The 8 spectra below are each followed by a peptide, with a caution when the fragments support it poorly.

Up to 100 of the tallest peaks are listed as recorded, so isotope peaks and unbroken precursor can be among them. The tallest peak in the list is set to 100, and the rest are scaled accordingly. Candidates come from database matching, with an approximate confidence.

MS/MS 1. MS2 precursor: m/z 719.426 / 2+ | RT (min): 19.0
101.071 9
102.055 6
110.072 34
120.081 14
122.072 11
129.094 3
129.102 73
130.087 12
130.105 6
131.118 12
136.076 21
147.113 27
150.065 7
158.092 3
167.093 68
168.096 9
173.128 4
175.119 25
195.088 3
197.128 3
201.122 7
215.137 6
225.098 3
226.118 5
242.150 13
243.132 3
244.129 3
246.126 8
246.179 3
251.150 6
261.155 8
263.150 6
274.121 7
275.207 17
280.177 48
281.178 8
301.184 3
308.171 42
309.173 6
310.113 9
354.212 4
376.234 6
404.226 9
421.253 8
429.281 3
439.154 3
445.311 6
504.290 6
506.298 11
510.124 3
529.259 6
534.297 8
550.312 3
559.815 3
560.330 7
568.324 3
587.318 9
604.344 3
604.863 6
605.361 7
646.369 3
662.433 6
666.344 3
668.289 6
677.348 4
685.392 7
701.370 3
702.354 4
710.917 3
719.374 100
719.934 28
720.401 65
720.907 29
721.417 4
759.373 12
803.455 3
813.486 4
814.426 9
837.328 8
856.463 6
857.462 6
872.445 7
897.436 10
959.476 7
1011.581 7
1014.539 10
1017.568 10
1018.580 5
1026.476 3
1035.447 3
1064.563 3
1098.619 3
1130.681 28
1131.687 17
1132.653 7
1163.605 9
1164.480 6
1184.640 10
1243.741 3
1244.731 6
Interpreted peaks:
m/z 110.072: imm H
m/z 129.102: y1-H2O+
m/z 130.087: y1-NH3+
m/z 130.105: y1-H2O+ isotope
m/z 147.113: y1+
m/z 167.093: a1+
m/z 168.096: a1+ isotope
m/z 275.207: y2+
m/z 280.177: a2+
m/z 281.178: a2+ isotope
m/z 308.171: b2+
m/z 309.173: b2+ isotope
m/z 421.253: b3+
m/z 445.311: y4+
m/z 504.290: b4-H2O+
m/z 560.330: y5+
m/z 646.369: b11++
m/z 710.917: precursor-NH3++
m/z 803.455: y7+
m/z 1017.568: y9+
m/z 1018.580: y9+ isotope
m/z 1064.563: b9+
m/z 1130.681: y10+
m/z 1131.687: y10+ isotope
m/z 1243.741: y11+
Proposed peptide: H[Carbamidomethyl]LLTLKDDAVKK
Estimated confidence: more likely than not, 65%
Runners-up: [Carbamidomethyl]-HLLTLKDDAVKK, less likely, 25%
The peaks do not settle the modification site.

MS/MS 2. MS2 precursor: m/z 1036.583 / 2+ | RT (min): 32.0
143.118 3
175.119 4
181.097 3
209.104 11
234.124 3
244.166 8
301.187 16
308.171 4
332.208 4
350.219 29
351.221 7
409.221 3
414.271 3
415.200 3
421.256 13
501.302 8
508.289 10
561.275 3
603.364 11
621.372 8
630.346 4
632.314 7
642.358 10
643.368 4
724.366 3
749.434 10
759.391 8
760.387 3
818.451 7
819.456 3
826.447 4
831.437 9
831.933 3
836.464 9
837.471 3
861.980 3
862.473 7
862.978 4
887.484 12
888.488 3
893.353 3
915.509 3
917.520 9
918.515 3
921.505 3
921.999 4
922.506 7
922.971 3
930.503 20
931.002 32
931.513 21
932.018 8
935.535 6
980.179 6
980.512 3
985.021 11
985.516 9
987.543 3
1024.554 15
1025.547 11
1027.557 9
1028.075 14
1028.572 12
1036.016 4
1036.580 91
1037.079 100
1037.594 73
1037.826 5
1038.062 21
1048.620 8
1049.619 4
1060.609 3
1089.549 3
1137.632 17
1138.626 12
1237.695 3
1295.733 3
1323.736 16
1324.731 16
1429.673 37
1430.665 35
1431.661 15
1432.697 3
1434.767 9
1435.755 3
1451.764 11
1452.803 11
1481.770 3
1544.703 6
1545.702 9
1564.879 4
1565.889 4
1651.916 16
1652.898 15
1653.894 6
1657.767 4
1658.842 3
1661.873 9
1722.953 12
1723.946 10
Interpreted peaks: no ion series assigned
Proposed peptide: unknown

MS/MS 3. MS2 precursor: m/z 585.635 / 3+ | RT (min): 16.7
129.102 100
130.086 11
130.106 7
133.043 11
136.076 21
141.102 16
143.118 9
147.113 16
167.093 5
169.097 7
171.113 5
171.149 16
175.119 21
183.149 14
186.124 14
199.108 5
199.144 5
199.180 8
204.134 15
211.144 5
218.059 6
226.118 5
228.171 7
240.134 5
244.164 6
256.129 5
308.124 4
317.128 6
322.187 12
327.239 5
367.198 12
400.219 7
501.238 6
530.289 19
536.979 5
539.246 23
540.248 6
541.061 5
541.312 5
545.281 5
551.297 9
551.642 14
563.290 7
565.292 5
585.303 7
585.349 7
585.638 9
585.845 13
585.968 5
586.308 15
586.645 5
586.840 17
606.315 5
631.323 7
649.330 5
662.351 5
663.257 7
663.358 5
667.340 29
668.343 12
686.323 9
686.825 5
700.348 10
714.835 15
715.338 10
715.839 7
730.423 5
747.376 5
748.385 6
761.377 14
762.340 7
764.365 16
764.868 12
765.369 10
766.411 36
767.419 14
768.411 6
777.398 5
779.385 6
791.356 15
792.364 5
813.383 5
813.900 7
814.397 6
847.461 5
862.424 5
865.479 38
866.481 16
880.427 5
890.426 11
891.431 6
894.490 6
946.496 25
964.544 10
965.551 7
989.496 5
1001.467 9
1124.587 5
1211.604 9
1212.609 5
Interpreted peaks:
m/z 129.102: y1-H2O+
m/z 130.086: y1-NH3+
m/z 130.106: y1-H2O+ isotope
m/z 133.043: imm C(cam)
m/z 136.076: imm Y
m/z 147.113: y1+
m/z 186.124: y2-H2O+
m/z 204.134: y2+
m/z 211.144: b2-NH3+
m/z 228.171: b2+
m/z 317.128: internal-VGC[Carbamidomethyl]
m/z 327.239: b3+
m/z 367.198: y3+
m/z 400.219: internal-VKD[Carbamidomethyl]
m/z 539.246: y4+
m/z 540.248: y4+ isotope
m/z 585.638: precursor+++
m/z 585.968: precursor+++ isotope
m/z 606.315: y10++
m/z 631.323: b6+
m/z 649.330: y5-H2O+
m/z 667.340: y5+
m/z 668.343: y5+ isotope
m/z 686.323: y11++
m/z 686.825: y11++ isotope
m/z 714.835: y12++
m/z 715.338: y12++ isotope
m/z 715.839: y12++ 2nd isotope
m/z 764.365: y13++
m/z 764.868: y13++ isotope
m/z 765.369: y13++ 2nd isotope
m/z 766.411: y6+
m/z 767.419: y6+ isotope
m/z 791.356: b7+
m/z 792.364: b7+ isotope
m/z 813.900: y14++
m/z 814.397: y14++ isotope
m/z 847.461: y7-H2O+
m/z 862.424: a8+
m/z 865.479: y7+
m/z 866.481: y7+ isotope
m/z 890.426: b8+
m/z 891.431: b8+ isotope
m/z 964.544: y8+
m/z 965.551: y8+ isotope
m/z 989.496: b9+
m/z 1124.587: y9+
m/z 1211.604: y10+
m/z 1212.609: y10+ isotope
Proposed peptide: KVVGC[Carbamidomethyl]SC[Carbamidomethyl]VVVKD[Carbamidomethyl]YGK
Estimated confidence: highly likely, 85%
Runners-up: none
Monoisotopic mass: 1753.8855 Da; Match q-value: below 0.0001

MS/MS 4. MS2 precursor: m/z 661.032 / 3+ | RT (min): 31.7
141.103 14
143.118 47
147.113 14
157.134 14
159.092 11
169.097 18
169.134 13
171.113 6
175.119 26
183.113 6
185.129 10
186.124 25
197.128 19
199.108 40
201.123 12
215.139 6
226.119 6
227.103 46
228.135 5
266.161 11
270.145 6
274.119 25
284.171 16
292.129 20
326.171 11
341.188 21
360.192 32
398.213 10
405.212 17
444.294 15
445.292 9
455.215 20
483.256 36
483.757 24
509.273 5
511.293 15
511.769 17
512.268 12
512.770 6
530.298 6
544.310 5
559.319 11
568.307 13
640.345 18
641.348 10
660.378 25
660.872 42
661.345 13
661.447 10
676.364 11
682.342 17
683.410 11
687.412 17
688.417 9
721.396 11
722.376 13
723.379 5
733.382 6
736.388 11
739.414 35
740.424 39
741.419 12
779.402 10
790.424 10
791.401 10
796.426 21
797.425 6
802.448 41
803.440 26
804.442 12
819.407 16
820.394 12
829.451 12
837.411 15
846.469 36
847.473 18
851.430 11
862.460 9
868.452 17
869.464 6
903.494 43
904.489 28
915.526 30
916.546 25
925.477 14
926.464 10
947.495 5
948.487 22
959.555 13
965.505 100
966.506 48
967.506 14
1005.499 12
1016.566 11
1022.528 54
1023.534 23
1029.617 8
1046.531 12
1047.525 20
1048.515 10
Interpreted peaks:
m/z 143.118: a2+
m/z 147.113: y1+
m/z 171.113: b2+
m/z 266.161: y2-H2O+
m/z 284.171: y2+
m/z 326.171: internal-PEV
m/z 360.192: internal-PVY
m/z 398.213: y3+
m/z 455.215: internal-PEVE
m/z 483.256: y8++
m/z 483.757: y8++ isotope
m/z 511.293: y4+
m/z 544.310: b5+
m/z 640.345: y5+
m/z 641.348: y5+ isotope
m/z 682.342: internal-PEVELN
m/z 721.396: y6-H2O+
m/z 722.376: y6-NH3+
m/z 723.379: y6-NH3+ isotope
m/z 739.414: y6+
m/z 740.424: b7+
m/z 803.440: y13-NH3++
m/z 851.430: y7-NH3+
m/z 862.460: y14++
m/z 868.452: y7+
m/z 903.494: b8+
m/z 947.495: y8-H2O+
m/z 948.487: y8-NH3+
m/z 965.505: y8+
m/z 966.506: y8+ isotope
m/z 967.506: y8+ 2nd isotope
m/z 1016.566: b9+
Proposed peptide: GISTK[Carbamidomethyl]PVYIPEVELNHK
Estimated confidence: less likely, 35%
Runners-up: GISTKPVYIPE[Carbamidomethyl]VELNHK, less likely, 30%
The peaks do not settle the modification site.

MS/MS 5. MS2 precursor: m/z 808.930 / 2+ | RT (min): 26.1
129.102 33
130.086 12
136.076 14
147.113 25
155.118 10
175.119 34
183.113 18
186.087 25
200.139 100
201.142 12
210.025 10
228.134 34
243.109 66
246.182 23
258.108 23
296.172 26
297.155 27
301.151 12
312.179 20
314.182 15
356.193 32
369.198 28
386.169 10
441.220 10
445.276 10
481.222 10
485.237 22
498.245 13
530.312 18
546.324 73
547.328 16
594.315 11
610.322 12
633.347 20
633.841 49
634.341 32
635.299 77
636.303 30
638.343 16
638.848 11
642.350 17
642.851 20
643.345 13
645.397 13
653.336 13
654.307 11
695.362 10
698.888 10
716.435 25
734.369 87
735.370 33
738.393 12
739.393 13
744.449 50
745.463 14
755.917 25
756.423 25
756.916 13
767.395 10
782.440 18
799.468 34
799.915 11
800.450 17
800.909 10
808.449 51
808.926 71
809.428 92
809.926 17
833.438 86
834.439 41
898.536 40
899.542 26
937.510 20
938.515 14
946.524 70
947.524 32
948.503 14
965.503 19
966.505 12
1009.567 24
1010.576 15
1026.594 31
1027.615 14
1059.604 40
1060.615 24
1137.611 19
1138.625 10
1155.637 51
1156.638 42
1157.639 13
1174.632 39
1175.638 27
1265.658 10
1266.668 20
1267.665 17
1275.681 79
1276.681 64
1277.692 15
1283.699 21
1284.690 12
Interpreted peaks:
m/z 175.119: y1+
m/z 186.087: b2+
m/z 243.109: b3+
m/z 369.198: y2+
m/z 498.245: y3+
m/z 530.312: y8++
m/z 635.299: y4+
m/z 636.303: y4+ isotope
m/z 638.343: y10++
m/z 638.848: y10++ isotope
m/z 654.307: b7-NH3+
m/z 734.369: y5+
m/z 735.370: y5+ isotope
m/z 767.395: b8-NH3+
m/z 808.926: precursor++
m/z 809.428: precursor++ isotope
m/z 809.926: precursor++ 2nd isotope
m/z 833.438: y6+
m/z 834.439: y6+ isotope
m/z 946.524: y7+
m/z 947.524: y7+ isotope
m/z 1059.604: y8+
m/z 1060.615: y8+ isotope
m/z 1174.632: y9+
m/z 1175.638: y9+ isotope
m/z 1275.681: y10+
m/z 1276.681: y10+ isotope
m/z 1277.692: y10+ 2nd isotope
Proposed peptide: ANGVTDLLVVHEH[Carbamidomethyl]R
Estimated confidence: about even, 40%
Runners-up: ANGVTDLLVVH[Carbamidomethyl]EHR, less likely, 25%; ANGVTDLLVVHE[Carbamidomethyl]HR, less likely, 5%
The peaks do not settle the modification site.

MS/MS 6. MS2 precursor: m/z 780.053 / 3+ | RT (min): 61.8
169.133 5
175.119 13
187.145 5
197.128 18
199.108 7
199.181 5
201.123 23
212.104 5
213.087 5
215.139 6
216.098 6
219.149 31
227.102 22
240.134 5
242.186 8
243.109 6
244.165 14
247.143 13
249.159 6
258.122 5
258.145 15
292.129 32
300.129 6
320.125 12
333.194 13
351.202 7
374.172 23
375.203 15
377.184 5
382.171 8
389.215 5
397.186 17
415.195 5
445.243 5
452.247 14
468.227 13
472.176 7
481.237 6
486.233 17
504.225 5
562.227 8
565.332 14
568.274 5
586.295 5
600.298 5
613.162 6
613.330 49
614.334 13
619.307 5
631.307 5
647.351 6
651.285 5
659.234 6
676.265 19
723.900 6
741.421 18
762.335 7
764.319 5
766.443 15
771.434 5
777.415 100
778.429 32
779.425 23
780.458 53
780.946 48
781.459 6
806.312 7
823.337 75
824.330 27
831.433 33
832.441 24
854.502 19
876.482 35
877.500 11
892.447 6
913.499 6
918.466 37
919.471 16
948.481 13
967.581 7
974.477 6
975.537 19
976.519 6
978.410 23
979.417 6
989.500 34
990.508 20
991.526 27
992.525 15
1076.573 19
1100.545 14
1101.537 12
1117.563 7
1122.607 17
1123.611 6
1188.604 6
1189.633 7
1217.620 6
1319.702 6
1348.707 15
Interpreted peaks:
m/z 292.129: a2+
m/z 320.125: b2+
m/z 333.194: y2+
m/z 375.203: internal-NFI
m/z 562.227: b4+
m/z 586.295: y11-NH3++
m/z 647.351: y5+
m/z 659.234: b5-NH3+
m/z 676.265: b5+
m/z 806.312: b6-NH3+
m/z 823.337: b6+
m/z 831.433: y7+
m/z 832.441: y7+ isotope
m/z 918.466: y8+
m/z 919.471: y8+ isotope
m/z 989.500: y9+
m/z 990.508: y9+ isotope
m/z 1100.545: y10-NH3+
m/z 1117.563: y10+
m/z 1188.604: y11+
Proposed peptide: [Carbamidomethyl]-DFNQNFILTAQASPSNTVWK
Estimated confidence: more likely than not, 65%
Runners-up: D[Carbamidomethyl]FNQNFILTAQASPSNTVWK, less likely, 5%
The peaks do not settle the modification site.

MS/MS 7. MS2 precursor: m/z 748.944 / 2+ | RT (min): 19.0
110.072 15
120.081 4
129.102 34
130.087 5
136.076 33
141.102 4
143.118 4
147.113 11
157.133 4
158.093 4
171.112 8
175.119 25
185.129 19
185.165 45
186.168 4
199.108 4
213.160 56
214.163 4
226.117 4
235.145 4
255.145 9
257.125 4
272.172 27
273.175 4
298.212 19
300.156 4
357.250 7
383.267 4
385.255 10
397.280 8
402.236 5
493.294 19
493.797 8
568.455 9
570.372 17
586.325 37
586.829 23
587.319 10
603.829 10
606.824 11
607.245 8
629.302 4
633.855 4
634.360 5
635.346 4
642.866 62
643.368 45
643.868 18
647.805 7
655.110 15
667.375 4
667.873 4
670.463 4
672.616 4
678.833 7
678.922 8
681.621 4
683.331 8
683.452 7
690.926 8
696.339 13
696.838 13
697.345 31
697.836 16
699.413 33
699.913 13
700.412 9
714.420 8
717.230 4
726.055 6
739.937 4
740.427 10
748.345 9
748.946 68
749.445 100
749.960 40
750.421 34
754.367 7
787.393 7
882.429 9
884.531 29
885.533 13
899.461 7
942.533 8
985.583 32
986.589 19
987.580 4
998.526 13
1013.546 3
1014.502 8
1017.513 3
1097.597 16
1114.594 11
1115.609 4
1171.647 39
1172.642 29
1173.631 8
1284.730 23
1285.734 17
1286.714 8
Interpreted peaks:
m/z 143.118: internal-LG-CO
m/z 158.093: y1-NH3+
m/z 171.112: internal-LG
m/z 175.119: y1+
m/z 185.165: a2+
m/z 186.168: a2+ isotope
m/z 213.160: b2+
m/z 214.163: b2+ isotope
m/z 255.145: y2-NH3+
m/z 272.172: y2+
m/z 273.175: y2+ isotope
m/z 300.156: internal-LGE
m/z 383.267: b4+
m/z 385.255: y3+
m/z 493.294: y8++
m/z 493.797: y8++ isotope
m/z 570.372: y4+
m/z 586.325: y10++
m/z 586.829: y10++ isotope
m/z 633.855: y11-H2O++
m/z 634.360: y11-NH3++
m/z 642.866: y11++
m/z 643.368: y11++ isotope
m/z 643.868: y11++ 2nd isotope
m/z 699.413: y5+
m/z 700.412: y5+ isotope
m/z 739.937: precursor-H2O++
m/z 740.427: precursor-NH3++
m/z 748.946: precursor++
m/z 749.445: precursor++ isotope
m/z 884.531: y7+
m/z 885.533: y7+ isotope
m/z 985.583: y8+
m/z 986.589: y8+ isotope
m/z 1097.597: y9-NH3+
m/z 1171.647: y10+
m/z 1172.642: y10+ isotope
m/z 1284.730: y11+
m/z 1285.734: y11+ isotope
Proposed peptide: VLLGETGKEK[Carbamidomethyl]LPR
Estimated confidence: more likely than not, 75%
Runners-up: none

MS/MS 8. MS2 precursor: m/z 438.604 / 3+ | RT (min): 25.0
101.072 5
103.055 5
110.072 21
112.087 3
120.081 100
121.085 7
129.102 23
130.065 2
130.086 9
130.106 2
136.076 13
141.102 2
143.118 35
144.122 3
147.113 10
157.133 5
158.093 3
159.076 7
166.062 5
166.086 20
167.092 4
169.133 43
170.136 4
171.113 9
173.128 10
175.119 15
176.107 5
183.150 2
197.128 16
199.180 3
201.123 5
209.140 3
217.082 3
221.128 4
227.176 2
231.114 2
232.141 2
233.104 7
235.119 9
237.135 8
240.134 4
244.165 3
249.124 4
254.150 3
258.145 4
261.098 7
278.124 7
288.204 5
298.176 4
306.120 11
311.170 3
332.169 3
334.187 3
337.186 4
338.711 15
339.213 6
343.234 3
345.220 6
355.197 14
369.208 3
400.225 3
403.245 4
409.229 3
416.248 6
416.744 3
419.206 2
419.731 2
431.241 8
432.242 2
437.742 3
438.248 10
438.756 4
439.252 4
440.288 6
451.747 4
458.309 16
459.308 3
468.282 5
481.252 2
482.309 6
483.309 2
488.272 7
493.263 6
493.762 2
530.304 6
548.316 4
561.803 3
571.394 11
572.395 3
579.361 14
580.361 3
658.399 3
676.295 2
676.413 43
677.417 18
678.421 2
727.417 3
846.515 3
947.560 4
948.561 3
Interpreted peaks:
m/z 110.072: imm H
m/z 129.102: y1-H2O+
m/z 130.086: y1-NH3+
m/z 130.106: y1-H2O+ isotope
m/z 143.118: a2+
m/z 144.122: a2+ isotope
m/z 147.113: y1+
m/z 171.113: b2+
m/z 173.128: y3++
m/z 240.134: internal-VTG-H2O
m/z 258.145: internal-VTG
m/z 298.176: internal-PVT
m/z 332.169: internal-PPH
m/z 334.187: internal-PHV
m/z 338.711: y6++
m/z 339.213: y6++ isotope
m/z 355.197: internal-PVTG
m/z 431.241: internal-PPHV
m/z 432.242: internal-PPHV isotope
m/z 440.288: a5+
m/z 468.282: b5+
m/z 482.309: y4+
m/z 483.309: y4+ isotope
m/z 579.361: y5+
m/z 580.361: y5+ isotope
m/z 676.413: y6+
m/z 677.417: y6+ isotope
m/z 678.421: y6+ 2nd isotope
m/z 846.515: y8+
m/z 947.560: y9+
m/z 948.561: y9+ isotope
Proposed peptide: AVPVTGIPPHVVK
Estimated confidence: almost certain, 99%
Runners-up: none
Monoisotopic mass: 1312.7867 Da; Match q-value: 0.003; Specificity: one end was not made by the enzyme

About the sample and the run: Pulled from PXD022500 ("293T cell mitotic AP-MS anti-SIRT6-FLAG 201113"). The sample derives from Homo sapiens. The study asks how SIRT6 and the anaphase-promoting complex (APC/C) regulate each other during mitosis. HEK293T cells stably expressing FLAG-tagged SIRT6 or an empty vector were arrested in mitosis with paclitaxel, and anti-FLAG immunoprecipitates were analysed by affinity purification mass spectrometry to find SIRT6 interaction partners. Proteins were proteolysed with trypsin. Spectra were acquired by HCD fragmentation; the instrument was Q Exactive HF.